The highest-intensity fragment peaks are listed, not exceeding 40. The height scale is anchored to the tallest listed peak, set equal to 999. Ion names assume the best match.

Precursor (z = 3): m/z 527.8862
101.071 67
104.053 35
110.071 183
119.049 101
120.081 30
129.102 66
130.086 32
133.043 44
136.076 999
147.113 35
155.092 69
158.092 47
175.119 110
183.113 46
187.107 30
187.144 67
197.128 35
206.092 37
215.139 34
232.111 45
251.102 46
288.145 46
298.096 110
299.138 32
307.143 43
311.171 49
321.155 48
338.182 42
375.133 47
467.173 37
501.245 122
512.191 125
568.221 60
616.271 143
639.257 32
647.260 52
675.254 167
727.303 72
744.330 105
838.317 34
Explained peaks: y1 175.119; y2 338.182; y3 501.245; y4 616.271; y5 744.330; b2 298.096; b4 512.191; b5 675.254; b6 838.317; y1-NH3 158.092; y2-NH3 321.155; y5-NH3 727.303; a5 647.260; int. C[Carbamidomethyl]VD 375.133; imm. Q 101.071; imm. H 110.071; imm. C(cam) 133.043; imm. Y 136.076
Sequence: HC[Carbamidomethyl]VDYYQDYYR
Probability: 99%
Next best: none
PTMs: carbamidomethylation on C2 | Theoretical neutral mass: 1580.6354 Da | Share of listed intensity explained: 71% | Cleavages seen: 8 of 10 | From protein: Bm9751 (Bm9751, A0A1I9G6X3) | Species: Brugia malayi | Stretches of unproven order: H1-C2, V3-D4

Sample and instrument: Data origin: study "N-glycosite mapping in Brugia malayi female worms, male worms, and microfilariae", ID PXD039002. The specimen is from Brugia malayi. Recorded for this sample: material: microfilariae; time: microfilariae; treatment: PNGase F deglycosylation in 18O water; extract: total tryptic peptides (no enrichment). Protease used: trypsin. The measurements used Q Exactive as the mass spectrometer and HCD for fragmentation.